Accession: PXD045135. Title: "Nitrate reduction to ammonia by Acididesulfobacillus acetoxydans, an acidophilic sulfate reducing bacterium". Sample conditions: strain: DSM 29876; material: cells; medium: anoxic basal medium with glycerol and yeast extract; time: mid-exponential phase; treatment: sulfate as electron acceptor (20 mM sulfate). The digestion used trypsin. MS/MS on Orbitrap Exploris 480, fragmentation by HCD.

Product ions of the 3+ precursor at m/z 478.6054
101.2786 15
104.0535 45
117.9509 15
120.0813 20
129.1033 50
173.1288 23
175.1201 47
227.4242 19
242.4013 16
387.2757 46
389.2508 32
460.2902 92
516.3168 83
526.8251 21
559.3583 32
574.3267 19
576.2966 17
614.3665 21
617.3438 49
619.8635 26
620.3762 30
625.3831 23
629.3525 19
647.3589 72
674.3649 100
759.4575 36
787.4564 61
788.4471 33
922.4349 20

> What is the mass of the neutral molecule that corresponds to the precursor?
The neutral mass is 1432.794 Da, from (m/z − 1.00728) × 3.

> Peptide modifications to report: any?
No, there is none to report.

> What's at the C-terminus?
Arginine (R)

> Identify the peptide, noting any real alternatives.
TVRPYGLMELVR [99%]

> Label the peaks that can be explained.
immonium M 104.05
a2 173.13
y1 175.12
y3 387.28
y4 516.32
b5 617.34
y5-18 629.35
y5 647.36
b6 674.36
a7 759.46
b7 787.46

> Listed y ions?
y1, y3, y4 and y5.

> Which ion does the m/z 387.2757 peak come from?
Peak m/z 387.2757 -> y3: the last 3 residues (LVR), charge 1+.

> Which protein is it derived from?
Acetolactate synthase small subunit (DEACI_2332, A0A8S0Y360), residues 137 to 148.

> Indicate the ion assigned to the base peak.
The annotation at m/z 674.3649 is b6, which stands for the first 6 residues (TVRPYG), charge 1+.